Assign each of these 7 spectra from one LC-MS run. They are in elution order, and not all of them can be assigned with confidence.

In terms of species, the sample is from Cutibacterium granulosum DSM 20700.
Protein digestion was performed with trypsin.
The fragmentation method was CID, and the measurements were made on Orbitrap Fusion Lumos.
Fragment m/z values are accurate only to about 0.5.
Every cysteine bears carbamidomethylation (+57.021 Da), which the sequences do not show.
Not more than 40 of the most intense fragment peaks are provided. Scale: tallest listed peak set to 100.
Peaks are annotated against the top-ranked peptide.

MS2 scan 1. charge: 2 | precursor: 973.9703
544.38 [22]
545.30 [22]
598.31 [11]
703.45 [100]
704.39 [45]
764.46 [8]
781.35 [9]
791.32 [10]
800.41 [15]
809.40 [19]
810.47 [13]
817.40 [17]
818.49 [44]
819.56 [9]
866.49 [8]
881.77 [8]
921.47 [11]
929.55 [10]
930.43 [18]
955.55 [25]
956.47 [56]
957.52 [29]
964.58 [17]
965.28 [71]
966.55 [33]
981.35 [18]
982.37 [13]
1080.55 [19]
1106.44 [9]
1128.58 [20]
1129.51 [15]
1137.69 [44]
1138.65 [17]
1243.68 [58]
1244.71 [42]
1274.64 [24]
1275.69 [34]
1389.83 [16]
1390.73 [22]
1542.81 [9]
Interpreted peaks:
- y7, 703.45
- y7 isotope, 704.39
- a8, 781.35
- b8-H2O, 791.32
- y8-H2O, 800.41
- b8, 809.40
- y8, 818.49
- y8 isotope, 819.56
- b9, 866.49
- y17++, 881.77
- prec-H2O++, 964.58
- b10, 981.35
- b10 isotope, 982.37
- y10, 1080.55
- b11, 1128.58
- b11 isotope, 1129.51
- y11, 1137.69
- y11 isotope, 1138.65
- b12, 1243.68
- b12 isotope, 1244.71
- y12, 1274.64
- b15, 1542.81
Hits:
1) ALETAADHGDFN(+0.98)TVVSAAR isolated at M+1 (prob. 0.65)

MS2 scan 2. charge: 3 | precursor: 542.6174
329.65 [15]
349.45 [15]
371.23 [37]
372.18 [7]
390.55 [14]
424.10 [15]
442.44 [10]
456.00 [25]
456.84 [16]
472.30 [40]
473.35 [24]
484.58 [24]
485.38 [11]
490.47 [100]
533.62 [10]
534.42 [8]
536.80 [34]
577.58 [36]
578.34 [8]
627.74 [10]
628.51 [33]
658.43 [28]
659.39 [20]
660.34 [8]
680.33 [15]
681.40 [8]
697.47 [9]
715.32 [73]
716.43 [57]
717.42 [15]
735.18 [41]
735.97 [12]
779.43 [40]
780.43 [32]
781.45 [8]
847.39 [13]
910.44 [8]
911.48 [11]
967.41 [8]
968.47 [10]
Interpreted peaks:
- y5++, 329.65
- y3, 371.23
- y3 isotope, 372.18
- b8++, 390.55
- y7++, 424.10
- b9++, 456.00
- y4, 472.30
- b10++, 484.58
- b11++, 577.58
- b12++, 627.74
- y5, 658.43
- b7, 680.33
- b7 isotope, 681.40
- y6-H2O, 697.47
- y6, 715.32
- b8, 779.43
- b9, 910.44
- b10, 967.41
Hits:
1) VHVTGADVMGWTPVR isolated at M+1 (prob. 0.90)

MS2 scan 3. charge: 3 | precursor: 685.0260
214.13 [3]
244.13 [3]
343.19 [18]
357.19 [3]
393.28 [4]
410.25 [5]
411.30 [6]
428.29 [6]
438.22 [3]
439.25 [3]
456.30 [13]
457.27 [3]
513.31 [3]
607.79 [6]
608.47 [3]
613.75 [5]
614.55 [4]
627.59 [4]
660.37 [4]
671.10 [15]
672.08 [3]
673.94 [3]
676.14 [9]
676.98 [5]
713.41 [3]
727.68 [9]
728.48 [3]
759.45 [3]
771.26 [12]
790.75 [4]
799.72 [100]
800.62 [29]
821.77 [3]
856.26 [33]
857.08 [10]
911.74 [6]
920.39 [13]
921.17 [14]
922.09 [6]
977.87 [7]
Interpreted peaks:
- b2, 214.13
- b3, 343.19
- b4-H2O, 438.22
- b4-NH3, 439.25
- b4, 456.30
- b4 isotope, 457.27
- b5, 513.31
- y11++, 627.59
- y12++, 671.10
- b7, 713.41
- y13++, 727.68
- y14++, 771.26
- y15++, 799.72
- y16++, 856.26
- y17++, 920.39
Hits:
1) VNQ(+0.98)IGSLSETIDAVELAHR (prob. 0.75)
2) VN(+0.98)QIGSLSETIDAVELAHR (prob. 0.15)

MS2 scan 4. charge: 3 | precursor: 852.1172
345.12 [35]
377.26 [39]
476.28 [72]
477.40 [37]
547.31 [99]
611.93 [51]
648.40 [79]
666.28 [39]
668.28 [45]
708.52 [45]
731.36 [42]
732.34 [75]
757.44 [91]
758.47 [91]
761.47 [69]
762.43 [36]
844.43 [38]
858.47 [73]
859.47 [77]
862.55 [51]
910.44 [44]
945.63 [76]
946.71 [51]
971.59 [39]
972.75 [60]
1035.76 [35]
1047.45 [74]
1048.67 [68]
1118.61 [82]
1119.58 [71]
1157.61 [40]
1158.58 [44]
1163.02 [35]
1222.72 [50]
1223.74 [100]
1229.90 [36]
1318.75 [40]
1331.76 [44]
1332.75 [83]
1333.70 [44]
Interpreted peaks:
- y3, 345.12
- y4, 476.28
- y5, 547.31
- b12++, 611.93
- y6, 648.40
- y13++, 666.28
- y7, 761.47
- y7 isotope, 762.43
- y8, 862.55
- y20++, 1035.76
- y11, 1119.58
- b12, 1222.72
- y13, 1331.76
Hits:
1) TVLVAHTLSQATPDDAATLTAMLGR isolated at M+1 (prob. 0.90)

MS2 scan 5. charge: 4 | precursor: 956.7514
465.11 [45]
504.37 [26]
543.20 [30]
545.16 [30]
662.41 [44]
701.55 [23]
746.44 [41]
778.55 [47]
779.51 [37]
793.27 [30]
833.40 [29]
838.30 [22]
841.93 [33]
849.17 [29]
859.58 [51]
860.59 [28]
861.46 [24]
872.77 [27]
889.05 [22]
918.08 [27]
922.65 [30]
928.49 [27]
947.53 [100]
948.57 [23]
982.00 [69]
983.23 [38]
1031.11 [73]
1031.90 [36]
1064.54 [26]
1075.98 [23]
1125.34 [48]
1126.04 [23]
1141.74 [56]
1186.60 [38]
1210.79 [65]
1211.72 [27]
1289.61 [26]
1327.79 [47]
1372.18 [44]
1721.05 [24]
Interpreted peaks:
- b4, 465.11
- b13++, 701.55
- b7, 746.44
- b16++, 838.30
- b8, 859.58
- b8 isotope, 860.59
- b17-H2O++, 872.77
- b25+++, 928.49
- y17++, 1031.11
- y19++, 1125.34
- b24++, 1327.79
Hits:
1) HIDVPALLDQADLTATSVEPWRPQQLPGGLQHYR isolated at M+2 (prob. 0.55)
2) HIDVPALLDQADLTATSVEPWRPQQLPGGLQ(+0.98)HYR isolated at M+1 (prob. 0.25)

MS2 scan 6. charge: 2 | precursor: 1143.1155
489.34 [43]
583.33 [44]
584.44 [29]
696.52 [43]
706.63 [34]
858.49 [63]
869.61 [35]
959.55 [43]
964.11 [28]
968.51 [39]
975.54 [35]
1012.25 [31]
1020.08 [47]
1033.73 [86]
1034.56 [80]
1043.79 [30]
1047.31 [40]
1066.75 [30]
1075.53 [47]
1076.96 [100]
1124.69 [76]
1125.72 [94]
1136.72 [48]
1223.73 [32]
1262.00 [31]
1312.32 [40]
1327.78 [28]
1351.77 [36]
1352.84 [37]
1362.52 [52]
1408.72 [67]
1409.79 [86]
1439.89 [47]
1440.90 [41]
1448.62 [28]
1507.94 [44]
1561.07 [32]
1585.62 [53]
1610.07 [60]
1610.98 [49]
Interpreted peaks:
- y6, 706.63
- b9-H2O, 858.49
- y7, 869.61
- y10, 1136.72
- y11, 1223.73
- y13, 1351.77
- y13 isotope, 1352.84
- y14, 1408.72
- y15, 1507.94
Hits:
1) AGM(+15.99)TLVSTVGGASGPLYGTLFLR isolated at M+1 (prob. 0.90)

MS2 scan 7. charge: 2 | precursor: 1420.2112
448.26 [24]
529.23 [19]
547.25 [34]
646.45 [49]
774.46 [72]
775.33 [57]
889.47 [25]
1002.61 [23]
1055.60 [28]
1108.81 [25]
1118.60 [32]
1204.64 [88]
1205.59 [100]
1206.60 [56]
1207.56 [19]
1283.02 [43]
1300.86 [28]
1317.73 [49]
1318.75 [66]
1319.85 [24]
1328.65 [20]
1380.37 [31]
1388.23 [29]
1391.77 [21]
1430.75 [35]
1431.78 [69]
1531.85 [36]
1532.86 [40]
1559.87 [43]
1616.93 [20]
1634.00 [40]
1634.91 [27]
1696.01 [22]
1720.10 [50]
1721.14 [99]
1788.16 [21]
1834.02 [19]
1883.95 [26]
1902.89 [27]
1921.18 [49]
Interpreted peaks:
- y4, 448.26
- b6-H2O or y5-H2O, 529.23
- y5 or b6, 547.25
- y6, 646.45
- y8, 774.46
- y9, 889.47
- y10, 1002.61
- y12, 1204.64
- y13, 1317.73
- y14, 1430.75
- y15, 1531.85
- y15 isotope, 1532.86
- b17-H2O, 1616.93
- b17, 1634.91
- y17, 1720.10
Hits:
1) SVAAAM(+15.99)PTSSSLSTTLLSDLDGAVVTDGR isolated at M+1 (prob. 0.90)